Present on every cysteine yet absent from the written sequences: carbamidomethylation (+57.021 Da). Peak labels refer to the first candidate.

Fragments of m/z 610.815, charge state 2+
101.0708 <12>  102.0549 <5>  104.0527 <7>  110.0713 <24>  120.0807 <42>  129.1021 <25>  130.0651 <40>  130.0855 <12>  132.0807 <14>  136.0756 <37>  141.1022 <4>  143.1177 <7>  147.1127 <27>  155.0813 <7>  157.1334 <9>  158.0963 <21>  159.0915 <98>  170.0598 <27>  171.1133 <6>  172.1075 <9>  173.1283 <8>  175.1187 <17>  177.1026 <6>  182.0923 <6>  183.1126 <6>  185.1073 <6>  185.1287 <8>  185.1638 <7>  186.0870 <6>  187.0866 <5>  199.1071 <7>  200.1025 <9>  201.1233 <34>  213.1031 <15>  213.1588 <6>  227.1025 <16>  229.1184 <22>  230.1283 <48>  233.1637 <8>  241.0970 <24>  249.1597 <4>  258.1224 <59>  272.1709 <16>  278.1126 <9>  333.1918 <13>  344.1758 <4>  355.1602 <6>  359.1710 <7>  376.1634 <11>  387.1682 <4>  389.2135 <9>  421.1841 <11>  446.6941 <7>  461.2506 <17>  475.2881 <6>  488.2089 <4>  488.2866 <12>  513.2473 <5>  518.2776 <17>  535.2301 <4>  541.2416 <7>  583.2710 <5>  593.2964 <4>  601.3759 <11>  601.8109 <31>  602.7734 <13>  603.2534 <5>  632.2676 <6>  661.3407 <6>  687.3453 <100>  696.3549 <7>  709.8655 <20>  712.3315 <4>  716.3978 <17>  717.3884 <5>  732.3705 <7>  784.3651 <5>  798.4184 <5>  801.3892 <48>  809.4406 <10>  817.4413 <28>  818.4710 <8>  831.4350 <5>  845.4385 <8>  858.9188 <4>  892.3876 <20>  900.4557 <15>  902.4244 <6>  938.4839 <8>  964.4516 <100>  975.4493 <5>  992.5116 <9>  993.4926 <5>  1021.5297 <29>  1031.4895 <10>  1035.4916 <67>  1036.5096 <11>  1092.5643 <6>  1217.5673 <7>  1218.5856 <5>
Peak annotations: a1 101.07, F immonium 120.08, a2 172.11, y1 175.12, b2-18 182.09, b2 200.10, b4-17 387.17, y3 389.21, b5-17 488.21, y4 488.29, p-18^2+ 601.81, y6 716.40, y7 817.44, y9 1021.53, y10 1092.56
Best candidate: QAGFTDIVVDR
Chance of being right: 0.99
Other possibilities: nothing close
Matched intensity: 15% | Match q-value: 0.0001 | Neutral mass: 1219.615 Da
Likely co-fragmented peptide: WAYNPEGAWK (2+, m/z 611.29): y1 147.11, b2 258.12, y2 333.19, b3 421.18, y4 461.25, b4 535.23, y6 687.35, y7 801.39, y8 964.45, y9 1035.49

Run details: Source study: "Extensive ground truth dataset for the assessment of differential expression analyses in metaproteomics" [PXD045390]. For digestion, trypsin was used. Which instrument and fragmentation? Orbitrap Exploris 480 and HCD.